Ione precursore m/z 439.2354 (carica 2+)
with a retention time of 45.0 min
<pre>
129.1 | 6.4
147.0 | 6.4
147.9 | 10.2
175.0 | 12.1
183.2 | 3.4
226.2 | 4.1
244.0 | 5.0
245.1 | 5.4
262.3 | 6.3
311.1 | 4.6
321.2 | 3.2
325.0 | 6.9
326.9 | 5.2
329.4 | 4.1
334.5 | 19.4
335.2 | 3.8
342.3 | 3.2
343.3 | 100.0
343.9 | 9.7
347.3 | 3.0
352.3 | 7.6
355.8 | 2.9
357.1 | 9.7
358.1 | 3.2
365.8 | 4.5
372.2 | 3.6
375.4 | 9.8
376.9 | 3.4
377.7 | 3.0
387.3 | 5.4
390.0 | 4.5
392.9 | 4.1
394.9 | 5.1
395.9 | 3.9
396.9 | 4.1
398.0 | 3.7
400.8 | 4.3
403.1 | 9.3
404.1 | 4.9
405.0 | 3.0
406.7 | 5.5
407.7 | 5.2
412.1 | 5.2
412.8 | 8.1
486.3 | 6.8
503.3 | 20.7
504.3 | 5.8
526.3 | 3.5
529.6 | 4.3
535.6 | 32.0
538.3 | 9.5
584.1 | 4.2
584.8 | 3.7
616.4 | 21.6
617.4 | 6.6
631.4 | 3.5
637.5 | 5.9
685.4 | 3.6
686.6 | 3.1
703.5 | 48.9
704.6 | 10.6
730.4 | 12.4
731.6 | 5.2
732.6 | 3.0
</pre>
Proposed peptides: {"SSSIKINE": "confident"}
Monoisotopic mass: 876.4553 Da; Precursor mass error: +1.1 ppm; Explained intensity: 45%; Bond coverage: 2 of 7; Observed mass: 876.456 Da
Ion assignments:
y1: 147.9
y6: 703.5
b2: 175.0
b7: 730.4
y6-H2O: 685.4
y6-H2O++: 343.3
y3 or b4: 375.4
y4 or b5: 503.3
y5 or b6: 616.4
y6 iso1: 704.6

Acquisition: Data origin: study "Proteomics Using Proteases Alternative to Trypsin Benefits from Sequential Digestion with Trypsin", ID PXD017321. Sample origin: Schizosaccharomyces pombe OY26. Recorded for this sample: strain: oy26; material: whole cell lysate; extract: in-gel digest with GluC. Cleavage enzyme: Glu-C. Spectra were acquired by CID fragmentation; the instrument was LTQ Orbitrap Elite. Expect fragment mass errors of up to 0.5 m/z.